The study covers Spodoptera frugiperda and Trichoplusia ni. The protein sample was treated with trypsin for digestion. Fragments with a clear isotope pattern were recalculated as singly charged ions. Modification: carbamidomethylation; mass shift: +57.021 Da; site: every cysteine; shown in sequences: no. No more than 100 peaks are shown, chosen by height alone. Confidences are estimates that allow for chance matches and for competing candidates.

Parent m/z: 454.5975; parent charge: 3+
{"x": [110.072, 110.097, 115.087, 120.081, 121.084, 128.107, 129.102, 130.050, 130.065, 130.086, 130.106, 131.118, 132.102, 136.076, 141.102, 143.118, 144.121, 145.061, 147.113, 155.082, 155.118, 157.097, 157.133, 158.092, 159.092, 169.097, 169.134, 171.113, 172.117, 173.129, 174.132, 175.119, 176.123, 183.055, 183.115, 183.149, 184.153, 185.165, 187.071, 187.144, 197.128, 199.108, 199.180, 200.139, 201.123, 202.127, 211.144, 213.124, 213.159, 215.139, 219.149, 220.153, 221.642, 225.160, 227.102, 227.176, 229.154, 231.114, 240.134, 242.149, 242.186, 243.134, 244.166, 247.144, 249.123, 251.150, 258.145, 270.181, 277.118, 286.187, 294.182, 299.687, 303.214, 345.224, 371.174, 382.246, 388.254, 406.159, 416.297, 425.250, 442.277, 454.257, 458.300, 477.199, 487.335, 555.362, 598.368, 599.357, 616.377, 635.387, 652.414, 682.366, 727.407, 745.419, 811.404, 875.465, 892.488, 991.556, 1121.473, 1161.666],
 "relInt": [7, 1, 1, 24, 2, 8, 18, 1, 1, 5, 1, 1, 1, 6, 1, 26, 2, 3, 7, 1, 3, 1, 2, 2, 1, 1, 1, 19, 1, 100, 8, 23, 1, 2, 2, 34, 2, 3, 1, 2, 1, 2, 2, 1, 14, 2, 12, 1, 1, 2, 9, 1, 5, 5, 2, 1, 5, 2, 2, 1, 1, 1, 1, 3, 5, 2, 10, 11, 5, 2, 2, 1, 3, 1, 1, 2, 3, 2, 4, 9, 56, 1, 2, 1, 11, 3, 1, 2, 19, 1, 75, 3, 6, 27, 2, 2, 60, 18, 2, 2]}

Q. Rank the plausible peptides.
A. TVGLVFEEALKR
Certainty: secure
Lower-ranked matches: none found

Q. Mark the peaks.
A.
- 120.081: immonium F
- 121.084: immonium F isotope
- 129.102: VG-CO internal
- 143.118: GL-CO internal
- 144.121: GL-CO internal isotope
- 157.097: VG internal
- 158.092: y1-NH3
- 171.113: GL internal
- 172.117: GL internal isotope
- 173.129: a2
- 174.132: a2 isotope
- 175.119: y1
- 176.123: y1 isotope
- 183.115: b2-H2O
- 185.165: LV-CO internal
- 200.139: y3-NH3++
- 201.123: b2
- 202.127: b2 isotope
- 213.159: LV internal
- 219.149: VF-CO internal
- 220.153: VF-CO internal isotope
- 240.134: b3-H2O
- 242.186: LK internal
- 247.144: VF internal
- 249.123: FE-CO internal
- 258.145: b3
- 270.181: VGL internal
- 277.118: FE internal
- 286.187: y2-NH3
- 299.687: y5-H2O++
- 303.214: y2
- 406.159: FEE internal
- 416.297: y3
- 477.199: FEEA internal
- 487.335: y4
- 598.368: y5-H2O
- 599.357: b6-H2O
- 616.377: y5
- 727.407: y6-H2O
- 745.419: y6
- 892.488: y7
- 991.556: y8
- 1161.666: y10